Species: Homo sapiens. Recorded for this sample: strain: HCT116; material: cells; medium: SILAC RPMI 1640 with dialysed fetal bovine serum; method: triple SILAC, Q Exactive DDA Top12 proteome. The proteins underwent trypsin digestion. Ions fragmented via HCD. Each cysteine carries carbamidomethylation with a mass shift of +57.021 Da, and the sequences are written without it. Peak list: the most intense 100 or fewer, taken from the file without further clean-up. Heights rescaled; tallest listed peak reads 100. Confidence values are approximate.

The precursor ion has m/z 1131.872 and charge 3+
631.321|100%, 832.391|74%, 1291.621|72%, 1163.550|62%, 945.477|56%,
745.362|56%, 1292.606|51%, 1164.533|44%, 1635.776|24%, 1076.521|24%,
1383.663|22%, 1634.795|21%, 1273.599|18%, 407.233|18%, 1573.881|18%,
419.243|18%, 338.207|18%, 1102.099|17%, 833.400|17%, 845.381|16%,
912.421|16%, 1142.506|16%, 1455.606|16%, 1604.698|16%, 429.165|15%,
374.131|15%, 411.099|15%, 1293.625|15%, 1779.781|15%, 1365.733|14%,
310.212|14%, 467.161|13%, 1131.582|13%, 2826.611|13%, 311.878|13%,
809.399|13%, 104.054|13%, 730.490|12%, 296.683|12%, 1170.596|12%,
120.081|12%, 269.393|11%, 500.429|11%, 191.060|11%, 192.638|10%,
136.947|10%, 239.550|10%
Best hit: Q(deam)LLSNPEMMVQIMENPFVQSMLSNPDLMR
Confidence: 0.25
Competing matches: QLLSN(deam)PEMMVQIMENPFVQSMLSNPDLMR (confidence 0.25); QLLSNPEMMVQIMEN(deam)PFVQSMLSNPDLMR (confidence 0.15); QLLSNPEMMVQ(deam)IMENPFVQSMLSNPDLMR (confidence 0.15)
Source protein: Ubiquilin-1 (UBQLN1, Q9UMX0) | Protein positions: 178-206 | Organism: Homo sapiens | Observed mass: 3392.594 Da
Assigned peaks (top candidate):
419.243: y3
631.321: y5
745.362: y6
832.391: y7
945.477: y8
1076.521: y9
1163.550: y10
1291.621: y11
1634.795: y14
1273.599: y11-H2O
338.207: b3-H2O
104.054: imm(M)
120.081: imm(F)
833.400: y7 iso1